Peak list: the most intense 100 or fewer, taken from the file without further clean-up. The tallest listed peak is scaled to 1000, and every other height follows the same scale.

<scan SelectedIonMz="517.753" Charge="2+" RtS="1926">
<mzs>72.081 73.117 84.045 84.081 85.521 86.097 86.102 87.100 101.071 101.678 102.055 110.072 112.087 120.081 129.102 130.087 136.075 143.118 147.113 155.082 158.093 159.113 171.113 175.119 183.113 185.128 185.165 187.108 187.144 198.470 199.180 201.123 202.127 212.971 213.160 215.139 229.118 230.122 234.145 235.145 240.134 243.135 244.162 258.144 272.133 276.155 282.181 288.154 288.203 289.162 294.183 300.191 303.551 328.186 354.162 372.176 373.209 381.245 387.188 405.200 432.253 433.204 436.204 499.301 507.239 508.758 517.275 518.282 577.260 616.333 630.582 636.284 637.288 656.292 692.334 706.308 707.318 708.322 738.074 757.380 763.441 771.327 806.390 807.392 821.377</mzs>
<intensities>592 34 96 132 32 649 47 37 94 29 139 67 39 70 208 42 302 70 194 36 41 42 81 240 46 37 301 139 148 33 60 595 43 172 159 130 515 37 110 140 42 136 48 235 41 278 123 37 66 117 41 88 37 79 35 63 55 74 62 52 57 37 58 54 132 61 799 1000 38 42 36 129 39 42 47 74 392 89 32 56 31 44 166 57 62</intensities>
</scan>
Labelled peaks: 147.113 -> y1+ | 234.145 -> y2+ | 436.204 -> y4+ | 507.239 -> y5+ | 636.284 -> y6+ | 707.318 -> y7+ | 354.162 -> y7++ | 806.390 -> y8+ | 229.118 -> b2+ | 328.186 -> b3+ | 129.102 -> y1-H2O+ | 130.087 -> y1-NH3+ | 201.123 -> a2+ | 300.191 -> a3+ | 143.118 -> VA-CO internal | 171.113 -> VA internal | 185.165 -> LV-CO internal | 213.160 -> LV internal | 72.081 -> immonium V | 84.045 -> immonium E-H2O | 84.081 -> immonium K-NH3 | 86.097 -> immonium L/I | 102.055 -> immonium E | 87.100 -> immonium L/I isotope | 202.127 -> a2+ isotope | 230.122 -> b2+ isotope | 637.288 -> y6+ isotope | 708.322 -> y7+ isotope | 807.392 -> y8+ isotope
Peptide call: DLVAEASDSK
Assignment confidence: confident
Modifications: none | Molecular formula: C42H71N11O19 | Theoretical neutral mass: 1033.4928 Da | Intensity explained: 47% | Bonds covered: 7 of 9 | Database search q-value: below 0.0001 | Source protein: Dystonin (DST, A0AAA9SCC2) | Position in protein: 5209-5218 | Species: Bos taurus

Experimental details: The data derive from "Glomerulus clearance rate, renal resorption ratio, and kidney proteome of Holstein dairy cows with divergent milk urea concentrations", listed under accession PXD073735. Material from Bos taurus was analysed. Digested with trypsin. Data were collected on Q Exactive HF.